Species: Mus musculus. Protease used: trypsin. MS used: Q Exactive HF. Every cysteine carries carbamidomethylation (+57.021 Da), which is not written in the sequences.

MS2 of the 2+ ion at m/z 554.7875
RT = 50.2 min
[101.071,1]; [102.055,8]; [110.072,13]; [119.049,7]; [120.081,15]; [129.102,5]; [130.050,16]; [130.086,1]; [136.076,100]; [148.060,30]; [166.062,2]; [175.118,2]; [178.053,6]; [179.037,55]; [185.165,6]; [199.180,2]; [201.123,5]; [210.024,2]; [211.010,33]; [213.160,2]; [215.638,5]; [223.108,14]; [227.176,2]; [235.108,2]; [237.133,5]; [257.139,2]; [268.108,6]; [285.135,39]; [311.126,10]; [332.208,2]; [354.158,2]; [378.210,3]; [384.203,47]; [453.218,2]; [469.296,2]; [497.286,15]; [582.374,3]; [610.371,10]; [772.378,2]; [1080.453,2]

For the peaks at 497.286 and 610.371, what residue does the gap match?
The gap amounts to 113.085; the matching residue is leucine or isoleucine (L/I) at residue mass 113.084.

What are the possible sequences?
FHVLLTSYE [99%]

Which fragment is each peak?
102.055 (immonium E), 110.072 (immonium H), 120.081 (immonium F), 130.050 (y1-H2O), 136.076 (immonium Y), 148.060 (y1), 185.165 (int(VL-CO)), 199.180 (int(LL-CO)), 213.160 (int(VL)), 227.176 (int(LL)), 237.133 (int(HV)), 257.139 (a2), 285.135 (b2), 311.126 (y2), 384.203 (b3), 469.296 (a4), 497.286 (b4), 582.374 (a5), 610.371 (b5)

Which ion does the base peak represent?
The peak at m/z 136.076 is immonium Y: the immonium ion of tyrosine.

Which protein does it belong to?
Chromodomain-helicase-DNA-binding protein 5 (Chd5, A2A8L1), residues 821 to 829 (not unique: other genes encoding it, 2).

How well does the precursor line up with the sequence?
The theoretical m/z is 554.7873, which gives an error of +0.3 ppm.

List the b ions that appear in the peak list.
b2, b3, b4 and b5.